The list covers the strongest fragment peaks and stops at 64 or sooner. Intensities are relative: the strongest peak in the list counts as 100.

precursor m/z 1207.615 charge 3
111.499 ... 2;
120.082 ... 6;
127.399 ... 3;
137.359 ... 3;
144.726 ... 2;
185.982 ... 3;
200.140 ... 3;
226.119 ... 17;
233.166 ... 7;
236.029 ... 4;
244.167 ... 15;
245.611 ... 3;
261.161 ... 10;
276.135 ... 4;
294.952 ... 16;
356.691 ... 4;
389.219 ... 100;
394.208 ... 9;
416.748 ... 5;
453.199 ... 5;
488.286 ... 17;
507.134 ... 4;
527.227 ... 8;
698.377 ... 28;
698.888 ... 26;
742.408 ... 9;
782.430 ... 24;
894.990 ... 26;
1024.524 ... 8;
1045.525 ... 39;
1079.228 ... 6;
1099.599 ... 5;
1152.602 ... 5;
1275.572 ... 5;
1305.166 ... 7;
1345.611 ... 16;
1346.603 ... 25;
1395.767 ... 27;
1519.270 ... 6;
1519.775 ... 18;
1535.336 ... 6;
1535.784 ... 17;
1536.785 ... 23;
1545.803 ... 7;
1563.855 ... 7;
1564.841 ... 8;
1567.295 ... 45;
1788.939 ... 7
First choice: IFQVPPGQM[Oxidation]PNGNFFAAPQPAPGAAAASKPNSTVPK
Confidence in the match: 0.90
PTMs: oxidation on M9
Elemental formula: C164H250N44O47S
Theoretical neutral mass: 3619.8246 Da
Cleavages seen: 9 of 35
Source protein: DnaJ homolog subfamily C member 14 (DNAJC14, Q6Y2X3)
Protein positions: 650-685
Observed mass: 3619.823 Da
Residues whose order the peaks leave open: I1-F2, P5-A17, P18-Q19, P20-A21, P22-A25, A26-K29, P30-V34, P35-K36
Matched peaks:
mz,ion
120.082,F immonium
226.119,int PQ
233.166,a2
244.167,y2
261.161,b2
276.135,int FQ
389.219,b3
394.208,int APQP
488.286,b4
527.227,int PPGQM[Oxidation]
698.377,y15(2+)
742.408,y7
782.430,y17(2+)
894.990,y19(2+)
1099.599,y11
1395.767,y15
1536.785,b31-H2O(2+)
1563.855,y17
1567.295,y32(2+)
1788.939,y19

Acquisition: Source organism: Homo sapiens. The enzyme used for digestion was trypsin. The spectra were recorded with HCD fragmentation.